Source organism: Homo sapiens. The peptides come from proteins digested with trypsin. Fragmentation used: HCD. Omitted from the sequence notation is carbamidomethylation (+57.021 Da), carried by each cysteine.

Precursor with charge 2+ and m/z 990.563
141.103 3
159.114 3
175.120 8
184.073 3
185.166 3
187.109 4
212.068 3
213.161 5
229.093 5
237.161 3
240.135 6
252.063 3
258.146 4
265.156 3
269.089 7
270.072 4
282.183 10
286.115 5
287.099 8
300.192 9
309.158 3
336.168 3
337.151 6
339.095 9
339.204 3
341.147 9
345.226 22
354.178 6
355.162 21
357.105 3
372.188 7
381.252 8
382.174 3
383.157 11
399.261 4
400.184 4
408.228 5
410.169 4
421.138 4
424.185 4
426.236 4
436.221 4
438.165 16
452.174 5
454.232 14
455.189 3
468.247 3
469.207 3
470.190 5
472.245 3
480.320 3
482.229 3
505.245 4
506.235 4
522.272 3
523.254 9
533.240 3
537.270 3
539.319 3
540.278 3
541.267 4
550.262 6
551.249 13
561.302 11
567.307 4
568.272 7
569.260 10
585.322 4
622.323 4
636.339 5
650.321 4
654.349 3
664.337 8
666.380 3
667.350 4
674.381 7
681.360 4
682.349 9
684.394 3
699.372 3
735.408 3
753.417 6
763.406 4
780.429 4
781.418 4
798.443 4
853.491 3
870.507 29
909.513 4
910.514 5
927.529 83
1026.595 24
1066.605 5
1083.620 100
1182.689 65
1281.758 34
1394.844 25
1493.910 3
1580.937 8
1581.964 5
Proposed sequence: NN(deam)GISVLVVGVGPVLSEGLR (98%)
Formula: C87H150N24O28
Intensity explained: 66%
Bonds covered: 14 of 19
Protein match: von Willebrand factor A domain-containing protein 2 (VWA2, Q5GFL6)
Residues: 657-676
Observed mass: 1979.111 Da
Annotation:
- 159.114: internal SV-CO
- 175.120: y1+
- 185.166: internal VL-CO
- 187.109: internal SV
- 212.068: b2-H2O+
- 213.161: internal VL
- 240.135: internal GIS-H2O
- 258.146: internal GIS
- 269.089: b3-H2O+
- 270.072: b3-NH3+
- 282.183: internal ISV-H2O
- 287.099: b3+
- 300.192: internal ISV
- 345.226: y3+
- 372.188: a4+
- 382.174: b4-H2O+
- 383.157: b4-NH3+
- 399.261: internal SVLV
- 400.184: b4+
- 469.207: b5-H2O+
- 470.190: b5-NH3+
- 561.302: y5+
- 568.272: b6-H2O+
- 569.260: b6-NH3+
- 674.381: y6+
- 681.360: b7-H2O+
- 682.349: b7-NH3+
- 699.372: b7+
- 780.429: b8-H2O+
- 781.418: b8-NH3+
- 798.443: b8+
- 870.507: y8+
- 909.513: y9-H2O+
- 910.514: y9-H2O+ isotope
- 927.529: y9+
- 1026.595: y10+
- 1083.620: y11+
- 1182.689: y12+
- 1281.758: y13+
- 1394.844: y14+
- 1493.910: y15+
- 1580.937: y16+